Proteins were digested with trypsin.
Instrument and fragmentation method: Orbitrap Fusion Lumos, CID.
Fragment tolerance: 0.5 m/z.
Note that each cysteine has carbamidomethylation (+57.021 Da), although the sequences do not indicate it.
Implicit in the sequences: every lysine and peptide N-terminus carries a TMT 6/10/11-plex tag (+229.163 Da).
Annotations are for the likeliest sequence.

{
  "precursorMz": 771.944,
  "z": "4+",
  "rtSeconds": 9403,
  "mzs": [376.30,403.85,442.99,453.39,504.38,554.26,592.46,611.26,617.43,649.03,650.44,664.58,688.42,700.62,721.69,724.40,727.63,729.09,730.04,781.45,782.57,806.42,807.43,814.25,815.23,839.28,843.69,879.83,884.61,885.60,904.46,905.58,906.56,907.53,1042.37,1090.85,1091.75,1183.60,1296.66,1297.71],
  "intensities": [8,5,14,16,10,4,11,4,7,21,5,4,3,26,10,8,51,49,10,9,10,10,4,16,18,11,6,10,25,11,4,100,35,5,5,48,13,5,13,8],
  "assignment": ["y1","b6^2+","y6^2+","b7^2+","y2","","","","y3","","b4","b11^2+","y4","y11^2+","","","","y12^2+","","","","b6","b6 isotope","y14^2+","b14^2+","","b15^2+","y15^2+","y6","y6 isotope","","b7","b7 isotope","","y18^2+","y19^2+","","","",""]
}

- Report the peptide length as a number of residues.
  Length: 26 residues.

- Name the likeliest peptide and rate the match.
  SYAVVGVPPDIMGIGPAYAIPVALQK
Probability correct: 99%

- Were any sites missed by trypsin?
  No missed sites.

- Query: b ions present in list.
  b4, b6, b7, b11, b14 and b15.

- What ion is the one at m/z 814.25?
  The ion y14^2+ gives the peak at m/z 814.25; it corresponds to the last 14 residues (GIGPAYAIPVALQK), charge 2+.